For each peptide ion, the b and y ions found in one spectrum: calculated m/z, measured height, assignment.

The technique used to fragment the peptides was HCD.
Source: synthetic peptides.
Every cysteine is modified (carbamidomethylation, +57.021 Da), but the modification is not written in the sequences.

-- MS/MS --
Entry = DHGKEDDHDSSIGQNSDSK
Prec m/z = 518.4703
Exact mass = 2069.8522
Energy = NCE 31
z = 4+
# Product m/z,height,ion
147.11,0.062,y1
234.14,0.405,y2
253.09,0.295,b2
339.66,0.081,y6^2
349.17,0.107,y3
436.20,0.304,y4
525.20,0.096,b9^2
550.25,0.814,y5
568.72,0.110,b10^2
612.23,1.000,b11^2
613.25,0.260,b17^3
668.77,0.220,b12^2
678.31,0.135,y6
697.28,0.383,b13^2
735.33,0.556,y7
761.31,0.141,b14^2

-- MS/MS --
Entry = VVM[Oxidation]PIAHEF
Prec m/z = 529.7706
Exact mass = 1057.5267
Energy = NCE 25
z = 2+
# Product m/z,height,ion
166.09,0.096,y1
199.14,0.310,b2
295.13,0.012,y2
346.18,0.477,b3
357.18,0.018,y6^2
382.71,0.005,b7^2
430.70,0.654,y7^2
432.19,0.070,y3
447.23,0.038,b8^2
480.24,0.140,y8^2
503.22,0.077,y4
556.32,0.009,b5
616.31,0.029,y5
627.35,0.007,b6
713.36,1.000,y6
860.40,0.412,y7
959.47,0.025,y8

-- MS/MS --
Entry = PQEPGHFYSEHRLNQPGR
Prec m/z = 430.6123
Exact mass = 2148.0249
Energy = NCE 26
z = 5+
# Product m/z,height,ion
165.10,0.179,y3^2
175.12,0.110,y1
226.12,0.203,b2
232.14,0.219,y2
323.65,0.179,b6^2
326.52,0.060,y8^3
329.19,1.000,y3
355.16,0.259,b3
369.53,0.008,y9^3
397.19,0.098,b7^2
398.54,0.007,y10^3
420.74,0.098,y7^2
437.19,0.026,b11^3
452.21,0.035,b4
452.90,0.054,y11^3
457.25,0.014,y4
478.72,0.049,b8^2
489.27,0.177,y8^2
501.92,0.088,y12^3
509.24,0.215,b5
522.23,0.068,b9^2
526.92,0.061,b13^3
547.61,0.073,y13^3
553.79,0.077,y9^2
564.93,0.317,b14^3
566.61,0.054,y14^3
586.75,0.034,b10^2
597.31,0.176,y10^2
598.96,0.158,y15^3
607.62,0.046,b15^3
646.29,0.056,b6
678.84,0.119,y11^2
752.38,0.054,y12^2
789.88,0.043,b13^2
846.90,0.011,b14^2

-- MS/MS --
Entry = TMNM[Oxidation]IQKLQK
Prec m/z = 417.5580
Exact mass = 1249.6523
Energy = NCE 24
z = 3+
# Product m/z,height,ion
147.11,0.058,y1
233.10,0.088,b2
258.68,0.005,y4^2
275.17,0.025,y2
347.14,0.011,b3
379.25,0.013,y6^2
388.26,0.034,y3
452.77,0.054,y7^2
494.17,0.022,b4
509.79,1.000,y8^2
516.35,0.042,y4
575.31,0.475,y9^2
607.26,0.005,b5
644.41,0.059,y5
757.49,0.094,y6
904.53,0.010,y7

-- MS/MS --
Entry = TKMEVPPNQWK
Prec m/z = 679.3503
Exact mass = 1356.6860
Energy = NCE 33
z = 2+
# Product m/z,height,ion
147.11,0.071,y1
230.15,0.226,b2
333.19,0.060,y2
361.19,0.082,b3
385.20,0.012,y6^2
434.74,0.013,y7^2
461.25,0.019,y3
490.23,0.059,b4
575.29,0.030,y4
589.30,0.119,b5
606.30,0.015,b10^2
628.83,0.030,y10^2
672.35,0.080,y5
769.40,1.000,y6
868.47,0.110,y7
997.51,0.068,y8
1128.55,0.199,y9
1211.59,0.013,b10

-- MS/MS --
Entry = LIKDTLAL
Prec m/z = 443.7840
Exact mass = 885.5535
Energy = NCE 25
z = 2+
# Product m/z,height,ion
132.10,0.771,y1
203.14,0.746,y2
227.18,0.205,b2
286.18,0.011,b5^2
316.22,0.010,y3
342.72,0.051,b6^2
355.27,0.012,b3
378.24,0.063,b7^2
417.27,0.007,y4
470.30,0.051,b4
532.30,0.004,y5
571.34,0.152,b5
660.39,1.000,y6
684.43,0.587,b6
755.47,0.548,b7
773.48,0.226,y7

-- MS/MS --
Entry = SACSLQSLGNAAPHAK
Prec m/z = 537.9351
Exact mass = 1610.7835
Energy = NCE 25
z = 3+
# Product m/z,height,ion
147.11,0.018,y1
159.08,0.354,b2
218.15,0.020,y2
262.15,0.012,y5^2
297.67,0.017,y6^2
319.11,0.129,b3
354.69,0.065,y7^2
355.21,0.046,y3
383.20,0.149,y8^2
406.14,0.041,b4
439.75,0.064,y9^2
452.26,0.446,y4
483.26,0.097,y10^2
519.22,0.064,b5
523.30,0.257,y5
547.29,0.169,y11^2
594.34,0.184,y6
603.83,0.141,y12^2
647.35,0.419,y13^2
708.38,0.185,y7
727.36,1.000,y14^2
734.31,0.153,b7
762.88,0.047,y15^2
765.40,0.638,y8
847.40,0.014,b8
878.48,0.071,y9
965.52,0.177,y10
1093.57,0.022,y11